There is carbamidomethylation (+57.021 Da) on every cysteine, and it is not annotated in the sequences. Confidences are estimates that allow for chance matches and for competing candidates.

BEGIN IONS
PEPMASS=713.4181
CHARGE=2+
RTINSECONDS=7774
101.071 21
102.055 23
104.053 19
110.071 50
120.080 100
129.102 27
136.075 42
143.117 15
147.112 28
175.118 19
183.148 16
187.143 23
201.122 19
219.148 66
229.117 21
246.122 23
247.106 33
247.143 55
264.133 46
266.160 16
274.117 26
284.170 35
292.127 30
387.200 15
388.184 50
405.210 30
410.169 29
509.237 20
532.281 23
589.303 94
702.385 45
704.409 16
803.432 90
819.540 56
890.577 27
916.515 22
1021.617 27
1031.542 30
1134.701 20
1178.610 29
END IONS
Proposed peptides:
1) QYLMAPLVLLHK (99%)
Modified residues: none
Chemical formula: C68H112N16O15S
Error: +0.2 ppm
Intensity explained: 42%
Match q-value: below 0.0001
What each peak is:
101.071,a1
104.053,M immonium
110.071,H immonium
129.102,y1-H2O
136.075,Y immonium
147.112,y1
264.133,a2
266.160,y2-H2O
274.117,b2-H2O
284.170,y2
292.127,b2
387.200,b3-H2O
388.184,b3-NH3
405.210,b3
704.409,p-H2O 2+
819.540,y7
890.577,y8
1021.617,y9
1134.701,y10
Looks chimeric with: VFFDITIGGAATGR [z=2] - y1 175.118, b2 247.143, b4 509.237, y6 532.281, y7 589.303, y8 702.385, y9 803.432, y10 916.515, y11 1031.542, y12 1178.610

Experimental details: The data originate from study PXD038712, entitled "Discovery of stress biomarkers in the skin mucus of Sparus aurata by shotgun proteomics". The sample was taken from Sparus aurata. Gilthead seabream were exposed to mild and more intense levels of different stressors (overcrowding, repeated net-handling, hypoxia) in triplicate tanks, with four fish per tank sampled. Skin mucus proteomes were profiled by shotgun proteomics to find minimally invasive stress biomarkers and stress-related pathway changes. The proteins were cleaved with trypsin. Mass spectrometer used: Q Exactive.